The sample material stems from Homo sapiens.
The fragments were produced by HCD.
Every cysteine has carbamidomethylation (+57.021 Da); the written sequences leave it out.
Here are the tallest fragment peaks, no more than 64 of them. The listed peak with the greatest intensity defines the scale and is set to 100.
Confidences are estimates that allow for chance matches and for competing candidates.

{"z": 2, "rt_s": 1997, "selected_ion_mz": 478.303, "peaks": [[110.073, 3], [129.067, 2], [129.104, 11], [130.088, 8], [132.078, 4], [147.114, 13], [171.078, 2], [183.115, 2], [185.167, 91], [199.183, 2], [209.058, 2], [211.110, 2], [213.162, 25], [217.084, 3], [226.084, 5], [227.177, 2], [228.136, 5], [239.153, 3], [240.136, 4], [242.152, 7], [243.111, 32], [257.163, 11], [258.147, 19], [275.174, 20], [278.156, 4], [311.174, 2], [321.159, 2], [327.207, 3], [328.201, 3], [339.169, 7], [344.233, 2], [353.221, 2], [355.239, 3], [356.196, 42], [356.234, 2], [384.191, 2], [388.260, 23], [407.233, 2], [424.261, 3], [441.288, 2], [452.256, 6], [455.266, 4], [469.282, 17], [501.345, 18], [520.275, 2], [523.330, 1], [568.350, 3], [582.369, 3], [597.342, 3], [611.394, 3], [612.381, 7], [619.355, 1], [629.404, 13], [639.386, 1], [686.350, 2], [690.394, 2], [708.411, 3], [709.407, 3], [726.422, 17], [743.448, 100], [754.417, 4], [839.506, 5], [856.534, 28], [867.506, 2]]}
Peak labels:
y1 +K 147.11
y2 +Q 275.17
y3 +I 388.26
y4 +L 501.35
y5 +Q 629.40
y6 +N 743.45
y7 +L 856.53
b2 +VL 213.16
b3 +N 327.21
b4 +Q 455.27
b5 +L 568.35
y1-H2O 129.10
y1-NH3 130.09
y2-H2O 257.16
y2-NH3 258.15
y5-NH3 612.38
y6-NH3 726.42
y7-NH3 839.51
a2 185.17
internal-LI-CO 199.18
internal-LI 227.18
internal-LN 228.14
internal-QL 242.15
internal-NQ 243.11
internal-QLI 355.24
internal-LNQ 356.20
internal-LNQL 469.28
Likeliest peptide: VLNQLIQK [99%]
Mods: none; Molecular formula: C43H78N12O12; Calculated monoisotopic mass: 954.5862 Da; Explained intensity: 84%; Taxon: Homo sapiens; Neutral mass: 954.591 Da